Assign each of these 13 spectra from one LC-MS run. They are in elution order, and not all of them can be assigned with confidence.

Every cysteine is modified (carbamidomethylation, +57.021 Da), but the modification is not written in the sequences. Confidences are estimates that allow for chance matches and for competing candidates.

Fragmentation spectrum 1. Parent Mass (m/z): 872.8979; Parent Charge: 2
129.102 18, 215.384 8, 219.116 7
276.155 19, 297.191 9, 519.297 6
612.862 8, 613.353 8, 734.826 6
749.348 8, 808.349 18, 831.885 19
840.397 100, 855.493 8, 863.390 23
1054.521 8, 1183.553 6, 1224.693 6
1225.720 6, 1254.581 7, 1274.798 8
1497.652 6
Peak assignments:
276.155 → y2+ +EK
1054.521 → y8+
1183.553 → y9+ +E
1254.581 → y10+ +A
1497.652 → y12+ +NE
749.348 → y12++
734.826 → b12++
129.102 → y1-H2O+
219.116 → a2+
840.397 → p-CH4SO++
863.390 → p-H2O++
Ranked matches:
1. M(ox)VNEAEKYRSEDEK at M+1	90%
Molecular formula: C71H114N20O29S
Neutral mass: 1743.781 Da (M+1 peak)
Residues the ladder does not order: M1-V2, N3-E4, K7-D12, E13-K14

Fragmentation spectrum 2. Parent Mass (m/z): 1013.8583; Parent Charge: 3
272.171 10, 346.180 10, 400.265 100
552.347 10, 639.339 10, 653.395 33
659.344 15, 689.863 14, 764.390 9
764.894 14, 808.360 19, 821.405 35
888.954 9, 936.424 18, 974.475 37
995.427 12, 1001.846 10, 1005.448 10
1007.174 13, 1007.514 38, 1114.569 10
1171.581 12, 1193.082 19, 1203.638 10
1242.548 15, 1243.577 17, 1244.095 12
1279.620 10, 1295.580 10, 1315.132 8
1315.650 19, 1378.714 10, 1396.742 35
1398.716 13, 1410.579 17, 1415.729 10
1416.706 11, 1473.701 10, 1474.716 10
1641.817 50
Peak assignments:
400.265 → y3+ +PRK
659.344 → y6+ +GSD
1114.569 → y11+
1315.650 → y14+ +GSG
1416.706 → y15+ +T
1473.701 → y16+ +G
1641.817 → y18+ +PA
821.405 → y18++
1193.082 → y26++
552.347 → b6+
653.395 → b7+ +T
1396.742 → b15+
1398.716 → y15-H2O+
639.339 → b14-H2O++
1378.714 → b15-H2O+
689.863 → b15-H2O++
1007.174 → p-H2O+++
1007.514 → p-NH3+++
1474.716 → y16+ isotope
Ranked matches:
1. KPALAATPANTSATTPAGTGSGPASTVGSDPRK at M+2	80%
2. KPALAATPAN(deam)TSATTPAGTGSGPASTVGSDPRK at M+1	5%
The 1 Da shift has two readings: isotope or deamidation.
Neutral mass: 3038.553 Da (M+2 peak)

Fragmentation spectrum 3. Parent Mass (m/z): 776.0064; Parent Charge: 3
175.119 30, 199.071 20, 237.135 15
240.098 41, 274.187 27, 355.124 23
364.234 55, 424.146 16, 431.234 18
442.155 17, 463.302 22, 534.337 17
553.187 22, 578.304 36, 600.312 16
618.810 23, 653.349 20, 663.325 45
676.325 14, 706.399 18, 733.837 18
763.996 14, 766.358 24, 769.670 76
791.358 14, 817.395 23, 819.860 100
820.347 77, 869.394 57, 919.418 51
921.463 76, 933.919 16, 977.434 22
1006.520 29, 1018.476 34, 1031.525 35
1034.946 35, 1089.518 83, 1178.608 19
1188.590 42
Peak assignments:
175.119 → y1+ +R
431.234 → y3+ +QQ
578.304 → y4+ +F
706.399 → y5+ +K
1006.520 → y7+ +WN
618.810 → y9++ +TE
676.325 → y10++ +D
733.837 → y11++ +D
791.358 → y12++ +D
819.860 → y13++ +G
869.394 → y14++ +V
933.919 → y15++ +E
977.434 → y16++ +S
1034.946 → y17++ +D
240.098 → b2-NH3+
355.124 → b3-NH3+
442.155 → b4-NH3+
769.670 → p-H2O+++
Ranked matches:
1. QQDSEVGDDDTEWNKFQQR at M+1	95%
Molecular formula: C96H141N29O39
Neutral mass: 2324.997 Da (M+1 peak)
Residues the ladder does not order: T11-E12, W13-N14

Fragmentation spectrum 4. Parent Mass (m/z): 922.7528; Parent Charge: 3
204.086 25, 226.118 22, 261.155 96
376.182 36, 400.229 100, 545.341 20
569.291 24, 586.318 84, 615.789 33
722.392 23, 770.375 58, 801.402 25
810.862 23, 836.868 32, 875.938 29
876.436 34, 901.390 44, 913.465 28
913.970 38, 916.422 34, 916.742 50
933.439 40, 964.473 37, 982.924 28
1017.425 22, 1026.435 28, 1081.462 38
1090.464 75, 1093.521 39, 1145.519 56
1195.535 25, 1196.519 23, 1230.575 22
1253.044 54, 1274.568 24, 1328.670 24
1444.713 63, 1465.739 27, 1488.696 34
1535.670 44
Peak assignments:
261.155 → y2+ +NK
376.182 → y3+ +D
586.318 → y5+ +PL
801.402 → y7+ +SQ
964.473 → y8+ +Y
1093.521 → y9+ +E
1230.575 → y10+ +H
615.789 → y10++
810.862 → y14++
770.375 → b8+
933.439 → b9+ +Y
1145.519 → b11+ +PD
1274.568 → b12+ +E
1535.670 → b15+ +GGF
836.868 → b16++ +H
901.390 → b17++ +E
982.924 → b18++ +Y
1026.435 → b19++ +S
1090.464 → b20++ +Q
1195.535 → b22++ +PL
1253.044 → b23++ +D
569.291 → y5-NH3+
1017.425 → b19-H2O++
1081.462 → b20-H2O++
916.422 → p-H2O+++
916.742 → p-NH3+++
226.118 → internal QP
Ranked matches:
1. ELAAGRGDYPDEGGFHEYSQPLDNK at M+1	99%
Molecular formula: C120H173N33O43
Neutral mass: 2765.237 Da (M+1 peak)
Residues the ladder does not order: E1-D8, P10-D11, G13-F15, P21-L22, N24-K25

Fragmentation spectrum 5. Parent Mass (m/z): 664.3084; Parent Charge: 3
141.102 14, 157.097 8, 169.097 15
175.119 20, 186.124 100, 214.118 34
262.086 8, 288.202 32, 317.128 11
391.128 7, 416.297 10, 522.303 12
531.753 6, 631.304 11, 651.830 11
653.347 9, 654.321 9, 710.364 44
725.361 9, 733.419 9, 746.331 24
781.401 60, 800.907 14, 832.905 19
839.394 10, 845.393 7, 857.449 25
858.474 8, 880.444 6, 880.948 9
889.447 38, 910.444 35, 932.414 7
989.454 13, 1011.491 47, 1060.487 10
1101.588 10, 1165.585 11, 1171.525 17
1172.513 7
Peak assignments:
175.119 → y1+ +R
631.304 → y5+
746.331 → y6+ +D
845.393 → y7+ +V
989.454 → y9+ +GS
1060.487 → y10+ +A
214.118 → b2+ +NV
186.124 → a2+
Ranked matches:
1. NVSWGENAAAGSVDEETPR at M+2	90%
Molecular formula: C82H125N25O33
Neutral mass: 1989.903 Da (M+2 peak)
Residues the ladder does not order: N1-V2, S3-A9, G11-S12, E15-P18

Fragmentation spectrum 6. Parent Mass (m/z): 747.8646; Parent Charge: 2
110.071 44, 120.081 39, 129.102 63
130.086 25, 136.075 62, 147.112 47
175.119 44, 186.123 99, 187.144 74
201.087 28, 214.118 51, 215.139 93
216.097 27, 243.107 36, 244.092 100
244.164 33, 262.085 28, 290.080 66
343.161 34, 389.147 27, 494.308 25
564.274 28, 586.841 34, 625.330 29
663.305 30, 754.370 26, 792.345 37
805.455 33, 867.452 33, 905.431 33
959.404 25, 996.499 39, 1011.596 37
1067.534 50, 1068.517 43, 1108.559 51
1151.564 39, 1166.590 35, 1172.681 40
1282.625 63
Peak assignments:
147.112 → y1+ +K
1151.564 → y10+
216.097 → b2+ +NT
129.102 → y1-H2O+
130.086 → y1-NH3+
110.071 → immonium H
136.075 → immonium Y
Ranked matches:
1. NTKRTYTSDSGHK	30%
2. DQVFQQELTETR at M+1	25%
3. none of these	45%
More than one sequence is compatible with the scan.
Neutral mass: 1493.715 Da

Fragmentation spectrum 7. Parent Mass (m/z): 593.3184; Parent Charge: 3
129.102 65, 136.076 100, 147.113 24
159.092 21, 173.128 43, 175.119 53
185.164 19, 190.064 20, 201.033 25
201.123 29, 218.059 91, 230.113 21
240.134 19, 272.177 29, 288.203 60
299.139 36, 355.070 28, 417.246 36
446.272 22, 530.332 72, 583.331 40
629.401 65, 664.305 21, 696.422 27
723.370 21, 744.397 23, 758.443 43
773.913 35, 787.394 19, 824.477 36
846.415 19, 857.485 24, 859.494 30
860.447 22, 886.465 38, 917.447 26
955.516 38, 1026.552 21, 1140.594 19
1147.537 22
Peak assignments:
175.119 → y1+ +R
288.203 → y2+ +L
417.246 → y3+ +E
530.332 → y4+ +I
629.401 → y5+ +V
758.443 → y6+ +E
859.494 → y7+ +T
773.913 → y13++
230.113 → b2+ +TQ
846.415 → b7+
917.447 → b8+ +A
1147.537 → b10+ +TE
Ranked matches:
1. TQERPFSATEVIELR at M+2	99%
Molecular formula: C77H126N22O26
Neutral mass: 1776.933 Da (M+2 peak)
Residues the ladder does not order: T1-Q2, E3-S7

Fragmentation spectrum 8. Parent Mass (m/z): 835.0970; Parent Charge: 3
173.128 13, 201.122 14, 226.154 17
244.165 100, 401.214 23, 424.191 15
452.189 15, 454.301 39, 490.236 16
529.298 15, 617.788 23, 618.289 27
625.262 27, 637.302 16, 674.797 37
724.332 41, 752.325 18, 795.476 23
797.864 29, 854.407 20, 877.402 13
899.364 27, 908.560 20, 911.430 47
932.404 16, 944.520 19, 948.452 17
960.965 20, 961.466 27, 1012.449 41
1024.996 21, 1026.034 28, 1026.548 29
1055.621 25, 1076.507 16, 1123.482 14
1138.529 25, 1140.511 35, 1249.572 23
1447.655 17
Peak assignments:
244.165 → y2+ +PK
454.301 → y4+ +PL
795.476 → y7+ +NVQ
908.560 → y8+ +L
1055.621 → y9+ +F
944.520 → y16++
452.189 → b4+
625.262 → b10++
674.797 → b11++ +V
1447.655 → b12+ +V
724.332 → b12++
797.864 → b13++ +F
854.407 → b14++ +L
911.430 → b15++ +N
960.965 → b16++ +V
1024.996 → b17++ +Q
226.154 → y2-H2O+
424.191 → a4+
961.466 → b16++ isotope
Ranked matches:
1. AENHYGYREEVVFLNVQPLPK at M+1	99%
Molecular formula: C115H172N30O33
Neutral mass: 2502.269 Da (M+1 peak)
Residues the ladder does not order: A1-H4, G6-E10, P18-L19, P20-K21

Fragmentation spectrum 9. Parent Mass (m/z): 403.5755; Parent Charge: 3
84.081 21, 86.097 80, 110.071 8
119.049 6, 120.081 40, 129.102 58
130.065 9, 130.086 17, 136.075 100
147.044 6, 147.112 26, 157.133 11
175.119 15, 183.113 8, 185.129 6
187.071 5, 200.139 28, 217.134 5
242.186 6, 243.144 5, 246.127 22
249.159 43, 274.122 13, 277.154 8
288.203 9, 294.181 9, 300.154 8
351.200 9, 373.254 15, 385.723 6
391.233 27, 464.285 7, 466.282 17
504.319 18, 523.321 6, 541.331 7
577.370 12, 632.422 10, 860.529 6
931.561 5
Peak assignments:
147.112 → y1+ +K
294.181 → y2+ +F
391.233 → y3+ +P
504.319 → y4+ +L
632.422 → y5+ +K
373.254 → y6++ +L
860.529 → y7+ +D
931.561 → y8+ +A
466.282 → y8++
277.154 → b2+ +YI
129.102 → y1-H2O+
130.086 → y1-NH3+
249.159 → a2+
157.133 → internal IA-CO
185.129 → internal IA
187.071 → internal AD
242.186 → internal LK
300.154 → internal IAD
84.081 → immonium K-NH3
86.097 → immonium L/I
120.081 → immonium F
136.075 → immonium Y
Ranked matches:
1. YIADLKLPFK at M+1	99%
Molecular formula: C60H94N12O14
Neutral mass: 1207.705 Da (M+1 peak)
Residues the ladder does not order: Y1-I2

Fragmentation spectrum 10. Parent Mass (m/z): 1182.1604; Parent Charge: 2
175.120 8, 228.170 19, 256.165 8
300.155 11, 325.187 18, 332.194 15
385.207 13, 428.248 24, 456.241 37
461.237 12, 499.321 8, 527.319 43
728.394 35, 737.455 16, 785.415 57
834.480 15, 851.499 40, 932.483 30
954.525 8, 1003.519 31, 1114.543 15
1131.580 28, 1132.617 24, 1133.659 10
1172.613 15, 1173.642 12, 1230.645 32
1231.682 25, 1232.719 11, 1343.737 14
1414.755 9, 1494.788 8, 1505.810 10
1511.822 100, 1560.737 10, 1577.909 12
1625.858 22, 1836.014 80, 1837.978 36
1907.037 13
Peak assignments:
332.194 → y3+ +NAK
461.237 → y4+ +E
728.394 → y7+ +PGL
785.415 → y8+ +G
932.483 → y9+ +F
1003.519 → y10+ +A
1131.580 → y11+ +Q
1230.645 → y12+ +V
1343.737 → y13+ +L
1511.822 → y15+ +PA
1625.858 → y16+ +N
1836.014 → y18+ +PL
1907.037 → y19+ +A
228.170 → b2+ +VK
527.319 → b5+ +VEA
737.455 → b7+ +PL
851.499 → b8+ +N
1577.909 → b15+
1114.543 → y11-NH3+
1494.788 → y15-NH3+
834.480 → b8-NH3+
499.321 → a5+
300.155 → internal VEA
325.187 → internal PLN
428.248 → internal KVEA
Ranked matches:
1. VKVEAPLNPALVQAFGPGLENAK at M+1	99%
Molecular formula: C108H176N28O31
Neutral mass: 2362.306 Da (M+1 peak)
Residues the ladder does not order: V1-K2, V3-E4, P6-L7, P9-A10, P17-L19, N21-K23

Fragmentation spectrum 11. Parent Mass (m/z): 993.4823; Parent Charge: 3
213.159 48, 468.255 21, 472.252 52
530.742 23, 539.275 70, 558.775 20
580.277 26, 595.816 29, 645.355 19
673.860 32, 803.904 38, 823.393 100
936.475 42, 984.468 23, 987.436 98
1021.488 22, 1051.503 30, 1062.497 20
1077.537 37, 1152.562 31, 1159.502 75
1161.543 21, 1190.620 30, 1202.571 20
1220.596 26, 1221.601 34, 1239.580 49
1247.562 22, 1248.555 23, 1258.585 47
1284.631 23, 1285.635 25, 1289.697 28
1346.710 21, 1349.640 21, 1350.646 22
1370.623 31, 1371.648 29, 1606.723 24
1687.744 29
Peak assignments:
823.393 → y7+
936.475 → y8+ +L
1051.503 → y9+ +D
1152.562 → y10+ +T
1239.580 → y11+ +S
1370.623 → y12+ +M
1687.744 → y15+ +GME
1077.537 → b9+
539.275 → b9++
1190.620 → b10+ +I
595.816 → b10++
1289.697 → b11+ +V
645.355 → b11++
1346.710 → b12+ +G
673.860 → b12++
803.904 → b14++ +ME
213.159 → internal IV
Ranked matches:
1. HRLENQAVEIVGMEMSTDLPSTFSER at M+2	90%
Molecular formula: C125H202N36O44S2
Neutral mass: 2977.425 Da (M+2 peak)
Residues the ladder does not order: H1-E9, M13-E14, P20-R26

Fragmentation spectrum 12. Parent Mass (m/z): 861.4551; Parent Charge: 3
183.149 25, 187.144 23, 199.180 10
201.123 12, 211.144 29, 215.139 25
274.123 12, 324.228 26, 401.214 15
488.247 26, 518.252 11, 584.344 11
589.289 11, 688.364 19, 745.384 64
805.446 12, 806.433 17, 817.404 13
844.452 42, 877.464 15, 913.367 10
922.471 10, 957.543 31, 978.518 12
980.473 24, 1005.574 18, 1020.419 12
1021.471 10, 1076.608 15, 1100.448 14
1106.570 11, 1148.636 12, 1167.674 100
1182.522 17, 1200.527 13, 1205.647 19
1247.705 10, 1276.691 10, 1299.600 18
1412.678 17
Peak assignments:
401.214 → y3+ +PER
488.247 → y4+ +S
688.364 → y6+ +SL
745.384 → y7+ +G
844.452 → y8+ +V
957.543 → y9+ +L
1167.674 → y11+ +PI
584.344 → y11++
1200.527 → b10+
1299.600 → b11+ +V
1412.678 → b12+ +I
1182.522 → b10-H2O+
183.149 → internal IP-CO
201.123 → internal TV
211.144 → internal IP
324.228 → internal IPI
Ranked matches:
1. VMEDFKDSFTVIPILVGSLSPER at M+3	90%
Molecular formula: C117H187N27O36S
Neutral mass: 2581.343 Da (M+3 peak)
Residues the ladder does not order: V1-T10, P13-I14, S18-L19, P21-R23

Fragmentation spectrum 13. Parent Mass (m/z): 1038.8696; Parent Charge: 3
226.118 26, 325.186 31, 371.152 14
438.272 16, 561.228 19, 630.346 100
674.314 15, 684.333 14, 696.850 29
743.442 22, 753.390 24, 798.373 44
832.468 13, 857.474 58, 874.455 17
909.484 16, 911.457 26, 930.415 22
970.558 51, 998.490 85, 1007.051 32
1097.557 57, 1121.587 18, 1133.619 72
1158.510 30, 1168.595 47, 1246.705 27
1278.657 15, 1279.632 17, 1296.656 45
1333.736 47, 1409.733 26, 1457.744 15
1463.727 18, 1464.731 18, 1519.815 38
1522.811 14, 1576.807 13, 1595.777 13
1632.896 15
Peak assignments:
684.333 → y6+
798.373 → y7+ +N
911.457 → y8+ +I
998.490 → y9+ +S
1097.557 → y10+ +V
1168.595 → y11+ +A
1296.656 → y12+ +Q
1409.733 → y13+ +I
1522.811 → y14+ +L
1278.657 → y24++
1457.744 → y27++ +PNF
1279.632 → y12-NH3+
696.850 → y13-NH3++
753.390 → y14-NH3++
561.228 → internal PNFSD
674.314 → internal PNFSDI
Ranked matches:
1. TVPNFSDIPSHVGQLLIQAVSINSAYTSR	90%
Molecular formula: C138H220N38O44
Neutral mass: 3113.587 Da
Residues the ladder does not order: T1-V2, P3-F5, S6-L15, S24-R29
Likely interfering peptide: GDKDVTAENPMPQVLWSLYLNLPASDIK (3+), giving y6+ 630.346, y8+ 857.474, b9+ 930.415, y9+ 970.558, y10+ 1133.619, b11+ 1158.510, y11+ 1246.705, y12+ 1333.736, y13+ 1519.815, b15+ 1595.777, y14+ 1632.896

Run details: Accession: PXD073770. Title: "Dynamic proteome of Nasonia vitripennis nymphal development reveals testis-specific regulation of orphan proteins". Sample source (organism): Nasonia vitripennis. The protease used was trypsin. Data acquired on Q Exactive HF.